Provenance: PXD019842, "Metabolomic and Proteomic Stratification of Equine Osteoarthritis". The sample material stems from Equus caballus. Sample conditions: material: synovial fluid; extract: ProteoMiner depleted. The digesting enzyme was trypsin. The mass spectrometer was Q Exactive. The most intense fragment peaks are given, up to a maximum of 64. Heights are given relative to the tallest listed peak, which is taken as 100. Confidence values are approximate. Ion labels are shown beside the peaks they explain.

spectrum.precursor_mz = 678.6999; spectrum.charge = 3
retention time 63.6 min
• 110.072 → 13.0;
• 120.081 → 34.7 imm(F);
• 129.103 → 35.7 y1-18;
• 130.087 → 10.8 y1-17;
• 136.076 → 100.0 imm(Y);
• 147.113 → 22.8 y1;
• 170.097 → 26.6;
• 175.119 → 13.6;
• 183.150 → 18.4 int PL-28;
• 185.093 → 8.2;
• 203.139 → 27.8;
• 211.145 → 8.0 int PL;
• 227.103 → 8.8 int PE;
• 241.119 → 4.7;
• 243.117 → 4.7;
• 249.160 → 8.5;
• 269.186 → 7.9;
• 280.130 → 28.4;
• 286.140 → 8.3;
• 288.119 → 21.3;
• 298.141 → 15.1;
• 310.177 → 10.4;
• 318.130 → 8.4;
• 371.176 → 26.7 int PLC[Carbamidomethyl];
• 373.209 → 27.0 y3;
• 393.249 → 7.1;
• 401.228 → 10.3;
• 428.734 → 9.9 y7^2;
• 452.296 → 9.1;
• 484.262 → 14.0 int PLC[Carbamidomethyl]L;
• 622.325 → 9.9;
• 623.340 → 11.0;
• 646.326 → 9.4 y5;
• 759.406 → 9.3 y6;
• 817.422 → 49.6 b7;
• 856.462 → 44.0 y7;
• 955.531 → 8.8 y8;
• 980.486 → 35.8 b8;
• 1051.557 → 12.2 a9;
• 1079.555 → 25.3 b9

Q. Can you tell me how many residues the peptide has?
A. The peptide has 17 residues.

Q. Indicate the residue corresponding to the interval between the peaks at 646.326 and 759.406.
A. The gap is 113.080, which matches leucine or isoleucine (L/I), residue mass 113.084.

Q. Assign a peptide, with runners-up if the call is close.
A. RPVTFTDYVVPLC[Carbamidomethyl]LPEK
Confidence: 0.99
Competing matches: nothing close

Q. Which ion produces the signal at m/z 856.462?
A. mz=856.462; ion=y7; description=the last 7 residues (PLCLPEK), charge 1+